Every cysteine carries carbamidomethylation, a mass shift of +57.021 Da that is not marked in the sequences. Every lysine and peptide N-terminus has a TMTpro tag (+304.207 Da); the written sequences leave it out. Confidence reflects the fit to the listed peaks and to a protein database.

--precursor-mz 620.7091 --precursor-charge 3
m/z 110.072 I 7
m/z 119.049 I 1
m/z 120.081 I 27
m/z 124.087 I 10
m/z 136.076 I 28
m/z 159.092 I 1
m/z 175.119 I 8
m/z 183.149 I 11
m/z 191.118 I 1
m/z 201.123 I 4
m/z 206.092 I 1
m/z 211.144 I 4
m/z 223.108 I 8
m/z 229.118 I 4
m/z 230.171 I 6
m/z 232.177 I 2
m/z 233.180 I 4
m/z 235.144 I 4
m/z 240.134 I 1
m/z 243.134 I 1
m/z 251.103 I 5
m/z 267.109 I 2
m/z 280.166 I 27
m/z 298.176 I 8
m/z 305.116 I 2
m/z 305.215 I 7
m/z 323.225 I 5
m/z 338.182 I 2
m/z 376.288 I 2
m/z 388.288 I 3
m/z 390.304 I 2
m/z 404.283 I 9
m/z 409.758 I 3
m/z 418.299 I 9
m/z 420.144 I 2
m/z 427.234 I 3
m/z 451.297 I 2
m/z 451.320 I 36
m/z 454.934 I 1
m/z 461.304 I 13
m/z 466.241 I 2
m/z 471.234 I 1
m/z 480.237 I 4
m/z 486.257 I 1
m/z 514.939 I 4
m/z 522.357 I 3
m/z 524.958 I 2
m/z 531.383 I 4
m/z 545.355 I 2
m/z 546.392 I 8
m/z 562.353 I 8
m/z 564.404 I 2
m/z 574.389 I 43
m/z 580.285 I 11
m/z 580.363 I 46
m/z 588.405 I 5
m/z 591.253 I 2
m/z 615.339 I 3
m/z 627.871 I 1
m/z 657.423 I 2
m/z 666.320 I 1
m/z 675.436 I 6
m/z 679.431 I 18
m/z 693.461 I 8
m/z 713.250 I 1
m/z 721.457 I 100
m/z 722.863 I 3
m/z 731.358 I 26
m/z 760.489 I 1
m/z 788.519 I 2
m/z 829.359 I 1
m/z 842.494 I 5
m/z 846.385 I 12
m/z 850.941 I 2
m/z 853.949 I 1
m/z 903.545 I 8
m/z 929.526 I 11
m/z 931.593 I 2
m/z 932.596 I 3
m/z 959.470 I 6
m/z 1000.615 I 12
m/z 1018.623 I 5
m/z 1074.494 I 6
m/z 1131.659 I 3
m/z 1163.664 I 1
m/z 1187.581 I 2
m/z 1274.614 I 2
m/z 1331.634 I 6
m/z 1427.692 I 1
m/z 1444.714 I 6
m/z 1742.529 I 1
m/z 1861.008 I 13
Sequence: VGIFPISYVEK
ID confidence: 99%
Molecular formula: C77[13C]14H144N14[15N]4O22 | Theoretical neutral mass: 1859.1054 Da | Mass error: +0.1 ppm | Cleavages seen: 9 of 10 | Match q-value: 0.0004 | Taxon: Python bivittatus
Ions assigned:
ion	m/z
imm. F	120.08
imm. Y	136.08
internal PI-CO	183.15
internal IS	201.12
internal PI	211.14
internal SY-CO	223.11
internal VE	229.12
internal SY	251.10
internal PIS-H2O	280.17
internal PIS	298.18
whole tag	305.22
a1	376.29
b1	404.28
y1	451.32
b2	461.30
a3	546.39
y2-H2O	562.35
b3	574.39
y2	580.36
y3	679.43
a4	693.46
b4	721.46
y4	842.49
y5	929.53
b6	931.59
b7-H2O	1000.62
b7	1018.62

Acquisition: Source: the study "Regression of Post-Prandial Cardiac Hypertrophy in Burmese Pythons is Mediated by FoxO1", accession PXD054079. Derived from Python bivittatus. Sample conditions: material: heart ventricle tissue; mixed: pooled feeding timepoints (TMT multiplex). Cleaved with trypsin. Mass spectrometer used: Q Exactive HF-X. Fragment peaks have been charge-reduced to 1+ wherever their charge could be determined.